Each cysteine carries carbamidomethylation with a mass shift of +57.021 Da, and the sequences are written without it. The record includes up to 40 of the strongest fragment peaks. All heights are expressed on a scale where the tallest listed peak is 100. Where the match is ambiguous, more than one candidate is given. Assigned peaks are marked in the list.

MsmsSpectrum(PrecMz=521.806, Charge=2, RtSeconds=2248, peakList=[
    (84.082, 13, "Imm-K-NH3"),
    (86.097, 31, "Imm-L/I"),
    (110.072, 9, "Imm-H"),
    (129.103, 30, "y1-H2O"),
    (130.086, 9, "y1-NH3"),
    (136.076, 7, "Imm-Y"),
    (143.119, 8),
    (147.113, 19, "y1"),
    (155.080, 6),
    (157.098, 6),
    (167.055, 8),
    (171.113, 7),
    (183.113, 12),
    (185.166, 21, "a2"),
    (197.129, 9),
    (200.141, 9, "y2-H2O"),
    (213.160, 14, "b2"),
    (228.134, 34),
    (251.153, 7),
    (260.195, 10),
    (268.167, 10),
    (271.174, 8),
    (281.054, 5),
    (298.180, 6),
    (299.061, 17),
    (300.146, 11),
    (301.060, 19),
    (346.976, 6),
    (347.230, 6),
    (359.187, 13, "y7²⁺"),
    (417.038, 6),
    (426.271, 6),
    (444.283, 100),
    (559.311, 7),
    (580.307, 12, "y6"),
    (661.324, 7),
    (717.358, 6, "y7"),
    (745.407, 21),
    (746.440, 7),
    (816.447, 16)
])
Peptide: LVIHAGAYAK (90%)
Modifications: none; Explained intensity: 35%; Cleavages seen: 4 of 9; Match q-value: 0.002; Protein match: Capsular polysaccharide biosynthesis protein (SP_0103, A0A0H2UMZ0); Taxon: Streptococcus pneumoniae
Further peaks fit a co-eluting peptide: AGVASVDPSIK, 2+, precursor 522.29. Ions: b3 = 228.134; y2 = 260.195; y3 = 347.230; y4 = 444.283; y5 = 559.311; y7 = 745.407; y8 = 816.447

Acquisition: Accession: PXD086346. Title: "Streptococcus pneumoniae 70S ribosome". Organism(s): Streptococcus pneumoniae TIGR4. Conditions of this sample: strain: TIGR4; material: purified 70S ribosome; genotype: wild type; extract: in-gel trypsin digest, three gel slices. The protease used was trypsin. Acquired on Q Exactive HF.